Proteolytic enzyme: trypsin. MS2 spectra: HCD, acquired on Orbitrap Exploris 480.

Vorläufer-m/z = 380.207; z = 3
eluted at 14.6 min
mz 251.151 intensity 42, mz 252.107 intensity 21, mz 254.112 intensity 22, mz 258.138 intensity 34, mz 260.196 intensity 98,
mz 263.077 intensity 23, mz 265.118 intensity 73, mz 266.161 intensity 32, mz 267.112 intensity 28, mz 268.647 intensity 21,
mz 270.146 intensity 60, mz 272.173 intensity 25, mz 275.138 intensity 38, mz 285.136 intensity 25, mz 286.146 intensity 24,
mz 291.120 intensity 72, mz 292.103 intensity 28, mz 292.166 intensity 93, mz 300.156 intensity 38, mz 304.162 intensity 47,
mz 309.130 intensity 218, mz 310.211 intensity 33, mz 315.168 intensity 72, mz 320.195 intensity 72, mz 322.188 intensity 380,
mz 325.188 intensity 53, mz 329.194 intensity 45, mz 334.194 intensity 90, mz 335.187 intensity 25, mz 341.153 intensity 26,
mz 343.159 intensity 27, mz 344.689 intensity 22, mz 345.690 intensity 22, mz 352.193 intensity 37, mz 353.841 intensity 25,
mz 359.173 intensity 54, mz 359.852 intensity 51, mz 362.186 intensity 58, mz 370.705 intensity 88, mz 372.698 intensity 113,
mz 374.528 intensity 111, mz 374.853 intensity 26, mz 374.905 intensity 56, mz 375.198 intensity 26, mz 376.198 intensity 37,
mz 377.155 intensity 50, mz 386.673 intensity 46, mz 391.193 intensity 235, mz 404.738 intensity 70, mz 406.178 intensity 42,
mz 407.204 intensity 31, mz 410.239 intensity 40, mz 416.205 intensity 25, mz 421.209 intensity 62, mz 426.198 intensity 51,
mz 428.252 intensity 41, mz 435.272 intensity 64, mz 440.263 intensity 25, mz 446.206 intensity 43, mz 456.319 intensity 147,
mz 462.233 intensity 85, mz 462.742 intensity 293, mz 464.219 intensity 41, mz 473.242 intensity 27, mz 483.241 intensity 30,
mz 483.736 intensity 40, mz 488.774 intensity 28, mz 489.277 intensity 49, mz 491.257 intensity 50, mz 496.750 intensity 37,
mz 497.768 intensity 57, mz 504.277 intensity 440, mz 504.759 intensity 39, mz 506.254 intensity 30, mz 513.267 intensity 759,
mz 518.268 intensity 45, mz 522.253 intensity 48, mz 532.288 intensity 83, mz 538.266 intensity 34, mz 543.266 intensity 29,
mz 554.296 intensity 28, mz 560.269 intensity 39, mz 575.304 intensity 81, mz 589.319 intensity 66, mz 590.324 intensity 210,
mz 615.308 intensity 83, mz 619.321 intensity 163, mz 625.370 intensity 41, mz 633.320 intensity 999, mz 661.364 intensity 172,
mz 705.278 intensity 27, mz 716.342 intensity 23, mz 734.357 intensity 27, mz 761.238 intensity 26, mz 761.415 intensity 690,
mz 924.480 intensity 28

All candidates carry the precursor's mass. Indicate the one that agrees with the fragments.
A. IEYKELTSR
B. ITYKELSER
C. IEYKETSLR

Candidate B.

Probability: 0.99
Explained peaks: 265.118 (internal TY), 292.166 (internal YK), 304.162 (y2), 372.698 (y6-NH3 2+), 374.528 (prec-NH3 3+), 391.193 (y3), 421.209 (internal YKE), 462.742 (y7 2+), 504.277 (y4), 513.267 (y8 2+), 522.253 (internal TYKE), 615.308 (y5-H2O), 633.320 (y5), 761.415 (y6), 924.480 (y7)